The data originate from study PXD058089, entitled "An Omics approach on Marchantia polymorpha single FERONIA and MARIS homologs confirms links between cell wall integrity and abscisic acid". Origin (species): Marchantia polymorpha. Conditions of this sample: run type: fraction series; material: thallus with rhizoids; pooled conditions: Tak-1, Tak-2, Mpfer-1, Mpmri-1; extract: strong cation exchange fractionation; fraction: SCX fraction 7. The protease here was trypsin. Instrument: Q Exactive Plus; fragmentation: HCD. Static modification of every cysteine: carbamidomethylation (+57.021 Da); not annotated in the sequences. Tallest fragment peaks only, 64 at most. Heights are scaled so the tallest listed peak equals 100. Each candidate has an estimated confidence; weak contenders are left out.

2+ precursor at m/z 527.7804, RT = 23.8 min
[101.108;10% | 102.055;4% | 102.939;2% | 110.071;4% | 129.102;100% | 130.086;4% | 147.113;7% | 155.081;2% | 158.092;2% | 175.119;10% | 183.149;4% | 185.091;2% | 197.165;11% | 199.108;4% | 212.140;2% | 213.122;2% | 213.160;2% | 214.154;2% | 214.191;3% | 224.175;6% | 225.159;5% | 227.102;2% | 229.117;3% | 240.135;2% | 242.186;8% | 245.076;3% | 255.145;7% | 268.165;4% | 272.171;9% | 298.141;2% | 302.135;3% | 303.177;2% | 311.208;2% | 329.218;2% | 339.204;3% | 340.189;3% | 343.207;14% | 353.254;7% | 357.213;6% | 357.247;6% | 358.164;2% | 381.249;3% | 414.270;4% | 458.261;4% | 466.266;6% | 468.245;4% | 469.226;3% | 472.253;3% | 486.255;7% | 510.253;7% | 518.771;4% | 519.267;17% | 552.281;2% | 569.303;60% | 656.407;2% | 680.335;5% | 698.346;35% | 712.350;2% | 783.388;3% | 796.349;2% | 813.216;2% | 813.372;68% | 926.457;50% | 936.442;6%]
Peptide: KLDEPEAPR (confidence 99%)
Formula: C45H75N13O16
Calculated mass: 1053.5455 Da
Precursor mass error: +0.7 ppm
Cleavages seen: 8 of 8
Measured neutral mass: 1053.546 Da
Residues whose order the peaks leave open: none
Fragment ions: a1+ (101.108), immonium E (102.055), y1-NH3+ (158.092), y1+ (175.119), internal EP-CO (199.108), a2+ (214.191), b2-H2O+ (224.175), b2-NH3+ (225.159), internal EP (227.102), internal LD (229.117), b2+ (242.186), internal DE (245.076), y2-NH3+ (255.145), y2+ (272.171), internal PEA (298.141), a3+ (329.218), b3-H2O+ (339.204), b3-NH3+ (340.189), y3+ (343.207), b3+ (357.213), a4+ (458.261), b4-H2O+ (468.245), b4-NH3+ (469.226), y4+ (472.253), b4+ (486.255), prec-H2O++ (518.771), prec-NH3++ (519.267), y5-NH3+ (552.281), y5+ (569.303), y6-H2O+ (680.335), y6+ (698.346), b6+ (712.350), b7+ (783.388), y7-NH3+ (796.349), y7+ (813.372), y8+ (926.457)